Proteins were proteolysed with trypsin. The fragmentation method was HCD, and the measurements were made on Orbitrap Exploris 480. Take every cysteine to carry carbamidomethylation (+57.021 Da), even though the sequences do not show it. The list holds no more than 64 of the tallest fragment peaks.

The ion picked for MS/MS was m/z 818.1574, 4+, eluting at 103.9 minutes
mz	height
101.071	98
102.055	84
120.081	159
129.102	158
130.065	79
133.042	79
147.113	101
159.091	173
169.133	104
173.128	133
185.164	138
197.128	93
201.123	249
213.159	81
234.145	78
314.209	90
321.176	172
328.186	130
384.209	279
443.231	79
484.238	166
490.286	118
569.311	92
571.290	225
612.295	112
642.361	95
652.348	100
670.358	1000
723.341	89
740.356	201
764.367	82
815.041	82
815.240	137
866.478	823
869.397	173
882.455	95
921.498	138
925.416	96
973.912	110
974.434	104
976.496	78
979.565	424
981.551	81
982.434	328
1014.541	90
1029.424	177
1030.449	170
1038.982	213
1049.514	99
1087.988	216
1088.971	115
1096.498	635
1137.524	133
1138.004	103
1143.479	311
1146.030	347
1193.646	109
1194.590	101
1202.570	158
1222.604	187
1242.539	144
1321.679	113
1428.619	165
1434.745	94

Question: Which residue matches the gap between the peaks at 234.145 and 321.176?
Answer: The residue mass of serine (S) is 87.032, which matches the gap of 87.031.

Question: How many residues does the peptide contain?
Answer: Peptide length = 28 residues.

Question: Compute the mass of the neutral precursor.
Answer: By the relation M = (m/z − 1.00728) × 4, M is 3268.600 Da.

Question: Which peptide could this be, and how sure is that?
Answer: TPLMQVPVLVDLNGNHLWVNCEQQYSSK
Probability: 0.95

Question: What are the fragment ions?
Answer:
| m/z | ion |
|---|---|
| 101.071 | imm(Q) |
| 102.055 | imm(E) |
| 129.102 | y1-H2O |
| 133.042 | imm(C(cam)) |
| 147.113 | y1 |
| 159.091 | imm(W) |
| 169.133 | internal VP-CO |
| 185.164 | internal VL-CO |
| 197.128 | internal VP |
| 213.159 | internal VL |
| 234.145 | y2 |
| 321.176 | y3 |
| 328.186 | internal LVD |
| 443.231 | b4 |
| 484.238 | y4 |
| 569.311 | internal PLMQV |
| 571.290 | b5 |
| 612.295 | y5 |
| 642.361 | a6 |
| 652.348 | b6-H2O |
| 670.358 | b6 |
| 740.356 | y6 |
| 866.478 | b8 |
| 869.397 | y7 |
| 921.498 | b17 2+ |
| 925.416 | y15 2+ |
| 979.565 | b9 |
| 982.434 | y16 2+ |
| 1014.541 | b18 2+ |
| 1029.424 | y8 |
| 1038.982 | y17 2+ |
| 1087.988 | y18-NH3 2+ |
| 1096.498 | y18 2+ |
| 1137.524 | y19-NH3 2+ |
| 1143.479 | y9 |
| 1146.030 | y19 2+ |
| 1193.646 | b11 |
| 1202.570 | y20 2+ |
| 1242.539 | y10 |
| 1428.619 | y11 |